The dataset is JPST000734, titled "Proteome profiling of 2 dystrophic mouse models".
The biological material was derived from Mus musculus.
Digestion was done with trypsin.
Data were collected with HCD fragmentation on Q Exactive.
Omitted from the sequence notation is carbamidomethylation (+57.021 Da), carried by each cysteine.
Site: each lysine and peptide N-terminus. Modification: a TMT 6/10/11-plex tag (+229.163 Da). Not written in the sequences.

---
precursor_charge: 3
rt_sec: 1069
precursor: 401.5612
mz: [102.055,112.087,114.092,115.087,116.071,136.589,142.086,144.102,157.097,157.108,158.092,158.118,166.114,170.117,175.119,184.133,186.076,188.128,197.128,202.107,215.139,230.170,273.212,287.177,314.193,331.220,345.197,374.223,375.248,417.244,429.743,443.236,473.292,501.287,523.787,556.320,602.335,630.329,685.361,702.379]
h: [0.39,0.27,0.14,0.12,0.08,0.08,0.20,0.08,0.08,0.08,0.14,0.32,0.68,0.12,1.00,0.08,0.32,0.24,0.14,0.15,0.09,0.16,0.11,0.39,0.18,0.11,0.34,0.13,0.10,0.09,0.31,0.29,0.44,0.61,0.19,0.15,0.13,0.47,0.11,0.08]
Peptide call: DGVEIERR 99%
Modified residues: only the fixed ones; Monoisotopic mass: 1201.6618 Da; Mass error: -0.0 ppm; Cleavages seen: 5 of 7; Organism: Mus musculus
Fragment annotation: 102.055 imm(E), 112.087 imm(R-NH3), 157.097 internal-GV, 157.108 y1-H2O, 158.092 y1-NH3, 166.114 y2^2, 175.119 y1, 230.170 whole tag, 287.177 y4^2, 314.193 y2-NH3, 331.220 y2, 345.197 b1, 374.223 a2, 429.743 y7^2, 443.236 y3-NH3, 473.292 a3, 501.287 b3, 556.320 y4-NH3, 602.335 a4, 630.329 b4, 685.361 y5-NH3